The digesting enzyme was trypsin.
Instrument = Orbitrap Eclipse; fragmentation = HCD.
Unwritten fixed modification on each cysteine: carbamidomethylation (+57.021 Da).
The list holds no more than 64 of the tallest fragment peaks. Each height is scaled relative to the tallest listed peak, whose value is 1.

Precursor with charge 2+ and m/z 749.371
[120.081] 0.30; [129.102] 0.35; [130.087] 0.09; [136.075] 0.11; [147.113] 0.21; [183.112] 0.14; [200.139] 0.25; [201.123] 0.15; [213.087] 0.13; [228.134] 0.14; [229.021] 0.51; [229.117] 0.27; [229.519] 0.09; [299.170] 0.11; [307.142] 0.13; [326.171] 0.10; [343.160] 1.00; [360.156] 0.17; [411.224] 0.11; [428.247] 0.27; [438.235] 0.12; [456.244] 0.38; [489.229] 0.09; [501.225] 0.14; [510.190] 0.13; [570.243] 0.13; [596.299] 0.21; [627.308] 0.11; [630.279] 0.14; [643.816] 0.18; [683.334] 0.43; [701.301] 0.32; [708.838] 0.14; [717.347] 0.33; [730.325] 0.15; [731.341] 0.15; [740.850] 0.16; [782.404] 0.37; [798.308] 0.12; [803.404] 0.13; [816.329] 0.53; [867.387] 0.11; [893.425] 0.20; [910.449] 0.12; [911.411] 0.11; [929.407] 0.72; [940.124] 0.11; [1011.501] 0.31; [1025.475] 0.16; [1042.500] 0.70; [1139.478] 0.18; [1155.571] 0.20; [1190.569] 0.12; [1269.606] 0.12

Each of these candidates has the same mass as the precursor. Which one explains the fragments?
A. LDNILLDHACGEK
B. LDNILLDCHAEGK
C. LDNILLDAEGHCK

Option C, LDNILLDAEGHCK.

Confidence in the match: firm, 99%
What each peak is: 147.113 y1 +K, 307.142 y2 +C, 501.225 y4 +GH, 630.279 y5 +E, 701.301 y6 +A, 816.329 y7 +D, 929.407 y8 +L, 1042.500 y9 +L, 1155.571 y10 +I, 1269.606 y11 +N, 229.117 b2 +LD, 343.160 b3 +N, 456.244 b4 +I, 596.299 b11^2+, 129.102 y1-H2O, 130.087 y1-NH3, 798.308 y7-H2O, 911.411 y8-H2O, 1025.475 y9-NH3, 438.235 b4-H2O, 201.123 a2, 428.247 a4, 740.850 prec-NH3^2+, 200.139 int NI-CO, 228.134 int NI